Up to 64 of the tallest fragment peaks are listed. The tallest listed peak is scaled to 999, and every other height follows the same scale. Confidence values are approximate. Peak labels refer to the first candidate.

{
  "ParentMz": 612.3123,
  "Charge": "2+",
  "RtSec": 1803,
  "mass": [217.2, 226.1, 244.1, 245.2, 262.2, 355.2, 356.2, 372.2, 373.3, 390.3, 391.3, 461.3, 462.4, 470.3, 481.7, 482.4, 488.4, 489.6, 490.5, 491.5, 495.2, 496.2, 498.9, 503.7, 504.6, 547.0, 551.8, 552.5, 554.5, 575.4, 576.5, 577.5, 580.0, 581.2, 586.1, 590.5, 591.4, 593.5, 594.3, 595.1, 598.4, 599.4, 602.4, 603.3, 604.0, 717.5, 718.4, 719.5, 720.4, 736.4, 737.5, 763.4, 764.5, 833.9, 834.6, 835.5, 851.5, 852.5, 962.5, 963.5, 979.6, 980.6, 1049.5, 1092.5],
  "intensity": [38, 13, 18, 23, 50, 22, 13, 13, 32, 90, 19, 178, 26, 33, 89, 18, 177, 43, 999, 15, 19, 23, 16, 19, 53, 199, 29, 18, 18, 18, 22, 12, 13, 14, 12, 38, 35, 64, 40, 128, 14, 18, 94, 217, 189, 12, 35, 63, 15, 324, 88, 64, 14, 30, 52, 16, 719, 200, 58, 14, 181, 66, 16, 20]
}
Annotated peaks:
  262.2 y2
  390.3 y3
  461.3 y4
  736.4 y6
  851.5 y7
  979.6 y8
  490.5 y8++
  547.0 y9++
  373.3 b3
  488.4 b4
  763.4 b6
  834.6 b7
  590.5 y5-H2O
  718.4 y6-H2O
  719.5 y6-NH3
  355.2 b3-H2O
  470.3 b4-H2O
  217.2 a2
  603.3 precursor-H2O++
  391.3 y3 isotope
  462.4 y4 isotope
  720.4 y6-NH3 isotope
  737.5 y6 isotope
  764.5 b6 isotope
  835.5 b7 isotope
  852.5 y7 isotope
  980.6 y8 isotope
Assignment: MLKDQFAQSR
Assignment confidence: 0.99
Modified residues: none | Formula: C52H86N16O16S | Precursor mass error: -2.3 ppm | Cleavages seen: 7 of 9 | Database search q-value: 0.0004 | Order not shown by the fragments: Q5-F6, S9-R10

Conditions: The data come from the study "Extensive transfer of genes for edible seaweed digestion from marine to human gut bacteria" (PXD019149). The sample derives from Bacteroides thetaiotaomicron. Conditions of this sample: strain: 3731. Peptides were produced with trypsin as the protease. How were the spectra acquired? On LTQ Orbitrap Classic, using CID. Fragments were measured at unit resolution, so match them within 0.5 m/z.